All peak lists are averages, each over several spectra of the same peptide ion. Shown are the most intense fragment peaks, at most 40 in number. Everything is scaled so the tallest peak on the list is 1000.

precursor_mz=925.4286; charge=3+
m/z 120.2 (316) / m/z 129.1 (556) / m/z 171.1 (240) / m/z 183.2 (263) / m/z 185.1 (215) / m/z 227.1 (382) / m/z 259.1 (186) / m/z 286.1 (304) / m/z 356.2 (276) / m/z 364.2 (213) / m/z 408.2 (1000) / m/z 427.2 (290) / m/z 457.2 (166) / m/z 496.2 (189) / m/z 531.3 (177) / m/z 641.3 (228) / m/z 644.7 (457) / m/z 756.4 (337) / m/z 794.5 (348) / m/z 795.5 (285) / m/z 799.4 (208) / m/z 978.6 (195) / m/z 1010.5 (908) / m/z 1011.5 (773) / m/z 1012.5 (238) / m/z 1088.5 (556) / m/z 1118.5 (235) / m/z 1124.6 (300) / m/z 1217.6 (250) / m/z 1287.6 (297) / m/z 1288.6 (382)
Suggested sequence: VPSLEDDFGQEAAEYLSEC[+57.0215]LLSSSK
Probability correct: 90%
Residues whose order the peaks leave open: V1-D6, F8-Q10, A13-L16, S17-E18, C19-L21, S22-K25
Matched peaks: 120.2 -> imm(F), 129.1 -> y1-H2O+, 408.2 -> y4+, 641.3 -> b6+, 644.7 -> b12++, 756.4 -> b7+, 794.5 -> y7+, 1010.5 -> y9+, 1088.5 -> b10+, 1118.5 -> b20-H2O++, 1217.6 -> b11+, 1288.6 -> b12+

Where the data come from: Sampled organism(s): Zea mays. How were the ions fragmented? By HCD. Fragment tolerance: 0.5 m/z.